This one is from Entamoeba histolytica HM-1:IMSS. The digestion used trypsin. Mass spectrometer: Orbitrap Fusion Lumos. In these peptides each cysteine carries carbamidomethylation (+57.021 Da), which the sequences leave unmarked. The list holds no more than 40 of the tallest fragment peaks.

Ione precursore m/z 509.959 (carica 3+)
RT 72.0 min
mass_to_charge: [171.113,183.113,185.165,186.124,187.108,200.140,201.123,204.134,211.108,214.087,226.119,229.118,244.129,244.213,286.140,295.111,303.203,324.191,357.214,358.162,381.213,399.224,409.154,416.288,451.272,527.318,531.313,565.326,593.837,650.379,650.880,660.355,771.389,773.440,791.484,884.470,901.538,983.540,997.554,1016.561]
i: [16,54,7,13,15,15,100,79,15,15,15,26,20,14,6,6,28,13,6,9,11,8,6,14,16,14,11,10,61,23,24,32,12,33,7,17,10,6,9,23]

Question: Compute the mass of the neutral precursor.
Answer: Take the m/z, subtract 1.00728, multiply what remains by 3, and you get 1526.855 Da.

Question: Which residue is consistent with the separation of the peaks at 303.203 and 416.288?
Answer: The peaks are 113.085 apart, matching leucine or isoleucine (L/I) with residue mass 113.084.

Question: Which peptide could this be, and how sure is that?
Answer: EVLGIDKIEDIVGK (prob. 99%)

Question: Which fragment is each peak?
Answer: internal LG 171.113, y(2)-H2O 186.124, y(2)-NH3 187.108, a(2) 201.123, y(2) 204.134, b(2)-H2O 211.108, b(2) 229.118, internal DK 244.129, internal GID 286.140, y(3) 303.203, b(3)-H2O 324.191, internal IDK 357.214, internal IED 358.162, b(4)-H2O 381.213, b(4) 399.224, y(4) 416.288, y(8)^2 451.272, y(5) 531.313, y(10)^2 565.326, y(11)^2 593.837, y(12)^2 650.379, y(12)^2+i 650.880, y(6) 660.355, y(7) 773.440, y(8) 901.538, b(9) 997.554, y(9) 1016.561

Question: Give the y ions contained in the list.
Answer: y2, y3, y4, y5, y6, y7, y8, y9, y10, y11 and y12.

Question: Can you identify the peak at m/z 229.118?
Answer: m/z 229.118 represents b(2), namely the first 2 residues (EV), charge 1+.

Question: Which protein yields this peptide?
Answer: Ran-binding protein, putative (EHI_009630, C4LZ37), residues 555 to 568.